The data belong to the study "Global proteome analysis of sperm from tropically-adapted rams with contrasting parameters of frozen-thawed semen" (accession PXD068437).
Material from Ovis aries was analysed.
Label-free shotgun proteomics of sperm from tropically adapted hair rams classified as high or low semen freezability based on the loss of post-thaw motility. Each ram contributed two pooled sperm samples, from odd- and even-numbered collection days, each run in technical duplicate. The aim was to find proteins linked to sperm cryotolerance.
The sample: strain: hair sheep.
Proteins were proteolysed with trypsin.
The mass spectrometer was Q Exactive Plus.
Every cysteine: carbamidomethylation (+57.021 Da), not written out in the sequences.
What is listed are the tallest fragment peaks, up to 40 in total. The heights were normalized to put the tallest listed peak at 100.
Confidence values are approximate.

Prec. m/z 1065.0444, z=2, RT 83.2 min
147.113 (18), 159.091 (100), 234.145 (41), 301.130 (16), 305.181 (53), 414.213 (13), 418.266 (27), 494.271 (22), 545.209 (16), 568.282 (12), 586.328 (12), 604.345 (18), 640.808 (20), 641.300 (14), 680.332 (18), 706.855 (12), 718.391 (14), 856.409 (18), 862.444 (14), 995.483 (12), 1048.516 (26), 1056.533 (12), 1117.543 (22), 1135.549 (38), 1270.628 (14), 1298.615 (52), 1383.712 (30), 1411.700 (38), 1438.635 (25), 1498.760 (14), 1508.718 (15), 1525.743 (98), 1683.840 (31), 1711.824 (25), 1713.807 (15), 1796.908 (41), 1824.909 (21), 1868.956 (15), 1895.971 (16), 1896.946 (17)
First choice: RPGVYTSTWSYLNWIASK, probability 99%
PTMs: none | Chemical formula: C100H145N25O27 | Precursor error: +0.0 ppm | Intensity explained: 80% | Bonds covered: 10 of 17 | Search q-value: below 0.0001 | Order not shown by the fragments: R1-T8
Identified fragments:
  147.113 y1
  234.145 y2
  305.181 y3
  418.266 y4
  604.345 y5
  718.391 y6
  862.444 b8
  1048.516 b9
  1135.549 b10
  568.282 b10++
  1298.615 b11
  1411.700 b12
  1525.743 b13
  1711.824 b14
  856.409 b14++
  1824.909 b15
  586.328 y5-H2O
  1117.543 b10-H2O
  640.808 b11-H2O++
  641.300 b11-NH3++
  1508.718 b13-NH3
  1270.628 a11
  1383.712 a12
  1796.908 a15
  1056.533 parent-NH3++
  301.130 internal NW
  414.213 internal LNW
  159.091 imm. W